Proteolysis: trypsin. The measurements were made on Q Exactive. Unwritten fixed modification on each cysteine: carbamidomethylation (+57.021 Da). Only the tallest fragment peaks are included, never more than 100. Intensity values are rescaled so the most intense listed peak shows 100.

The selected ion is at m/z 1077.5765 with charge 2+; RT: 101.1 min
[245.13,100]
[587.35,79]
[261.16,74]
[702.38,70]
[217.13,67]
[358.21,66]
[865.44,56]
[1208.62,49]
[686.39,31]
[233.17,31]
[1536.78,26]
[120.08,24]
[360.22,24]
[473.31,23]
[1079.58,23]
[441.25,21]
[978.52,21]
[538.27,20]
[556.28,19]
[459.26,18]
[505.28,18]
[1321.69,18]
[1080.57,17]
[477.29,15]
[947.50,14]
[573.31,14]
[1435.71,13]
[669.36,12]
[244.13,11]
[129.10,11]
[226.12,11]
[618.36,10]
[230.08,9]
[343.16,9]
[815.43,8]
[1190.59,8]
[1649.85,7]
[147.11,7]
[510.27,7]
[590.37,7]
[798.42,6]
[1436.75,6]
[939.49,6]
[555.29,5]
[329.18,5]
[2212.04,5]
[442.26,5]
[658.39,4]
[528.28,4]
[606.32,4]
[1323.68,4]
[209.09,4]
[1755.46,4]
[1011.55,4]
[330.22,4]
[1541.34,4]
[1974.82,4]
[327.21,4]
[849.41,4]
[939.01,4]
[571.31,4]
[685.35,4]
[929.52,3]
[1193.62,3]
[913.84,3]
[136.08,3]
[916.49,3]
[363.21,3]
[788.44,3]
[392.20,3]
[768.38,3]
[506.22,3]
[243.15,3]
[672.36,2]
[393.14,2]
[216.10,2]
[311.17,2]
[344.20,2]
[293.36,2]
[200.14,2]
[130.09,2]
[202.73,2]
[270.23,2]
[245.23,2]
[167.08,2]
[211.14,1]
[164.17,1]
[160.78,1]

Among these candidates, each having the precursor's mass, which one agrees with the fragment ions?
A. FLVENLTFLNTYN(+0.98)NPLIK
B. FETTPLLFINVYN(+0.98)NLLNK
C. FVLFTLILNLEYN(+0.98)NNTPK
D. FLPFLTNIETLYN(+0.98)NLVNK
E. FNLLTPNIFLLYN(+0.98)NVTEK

The answer is D. Matched b and y fragment ions: 5 for A, 3 for B, 4 for C, 18 for D and 2 for E.

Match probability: 0.95
Fragment annotation: {"120.08": "imm. F", "129.10": "y1-H2O", "130.09": "y1-NH3", "136.08": "imm. Y", "147.11": "y1", "211.14": "internal-LP", "216.10": "internal-TN", "217.13": "internal-PF-CO", "230.08": "internal-N(+0.98)N", "233.17": "a2", "243.15": "b2-H2O", "244.13": "y2-NH3", "245.13": "internal-PF", "261.16": "b2", "329.18": "internal-LTN", "330.22": "a3", "343.16": "internal-N(+0.98)NL", "358.21": "b3", "360.22": "y3", "393.14": "internal-YN(+0.98)N", "441.25": "internal-NLVN", "459.26": "internal-PFLT", "473.31": "y4", "477.29": "a4", "505.28": "b4", "506.22": "internal-LYN(+0.98)N", "587.35": "y5", "590.37": "a5", "618.36": "b5", "685.35": "y6-NH3", "686.39": "internal-PFLTNI", "702.38": "y6", "815.43": "b7-H2O", "865.44": "y7", "929.52": "b8-NH3", "939.01": "y16-NH3²⁺", "947.50": "y16²⁺", "978.52": "y8", "1079.58": "y9", "1190.59": "y10-H2O", "1208.62": "y10", "1321.69": "y11", "1435.71": "y12", "1536.78": "y13", "1649.85": "y14"}